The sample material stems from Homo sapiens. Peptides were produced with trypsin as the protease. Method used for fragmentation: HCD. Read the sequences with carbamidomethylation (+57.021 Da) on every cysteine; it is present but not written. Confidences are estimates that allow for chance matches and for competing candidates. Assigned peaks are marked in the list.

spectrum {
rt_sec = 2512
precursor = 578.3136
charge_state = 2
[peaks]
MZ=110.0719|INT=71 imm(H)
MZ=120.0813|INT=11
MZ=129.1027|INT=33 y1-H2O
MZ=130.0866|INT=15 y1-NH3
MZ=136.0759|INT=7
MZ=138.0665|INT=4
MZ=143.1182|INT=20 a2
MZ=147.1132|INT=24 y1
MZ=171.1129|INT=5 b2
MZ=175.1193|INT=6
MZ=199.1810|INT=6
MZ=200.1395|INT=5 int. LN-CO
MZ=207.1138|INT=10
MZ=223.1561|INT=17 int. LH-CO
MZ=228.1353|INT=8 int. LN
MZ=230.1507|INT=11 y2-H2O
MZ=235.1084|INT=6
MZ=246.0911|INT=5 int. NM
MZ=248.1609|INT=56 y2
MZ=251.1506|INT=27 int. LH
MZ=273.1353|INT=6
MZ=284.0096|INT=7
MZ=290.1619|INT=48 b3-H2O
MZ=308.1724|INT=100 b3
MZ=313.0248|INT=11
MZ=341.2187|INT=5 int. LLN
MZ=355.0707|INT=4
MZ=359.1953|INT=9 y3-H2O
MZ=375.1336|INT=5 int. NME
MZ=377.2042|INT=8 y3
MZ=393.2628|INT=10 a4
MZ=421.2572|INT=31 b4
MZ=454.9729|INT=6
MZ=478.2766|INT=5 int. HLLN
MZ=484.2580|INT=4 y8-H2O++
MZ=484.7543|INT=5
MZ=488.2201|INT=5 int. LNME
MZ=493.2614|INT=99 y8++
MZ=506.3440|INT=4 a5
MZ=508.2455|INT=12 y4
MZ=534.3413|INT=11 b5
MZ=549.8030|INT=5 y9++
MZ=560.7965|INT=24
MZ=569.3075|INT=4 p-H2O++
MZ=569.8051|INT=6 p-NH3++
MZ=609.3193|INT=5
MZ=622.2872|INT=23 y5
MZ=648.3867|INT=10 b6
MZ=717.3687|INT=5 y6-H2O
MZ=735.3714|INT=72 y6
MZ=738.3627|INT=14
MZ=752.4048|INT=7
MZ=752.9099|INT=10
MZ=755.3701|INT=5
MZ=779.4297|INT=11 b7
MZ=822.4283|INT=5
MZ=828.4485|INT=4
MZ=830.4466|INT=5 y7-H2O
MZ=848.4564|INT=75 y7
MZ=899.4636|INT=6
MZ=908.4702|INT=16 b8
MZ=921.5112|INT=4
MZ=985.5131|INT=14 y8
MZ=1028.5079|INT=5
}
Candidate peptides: {"GLHLLNMETK": "confident, 99%"}
Elemental formula: C50H86N14O15S; Mass error: +0.8 ppm; Explained intensity: 83%; Cleavages seen: 9 of 9; Stretches of unproven order: none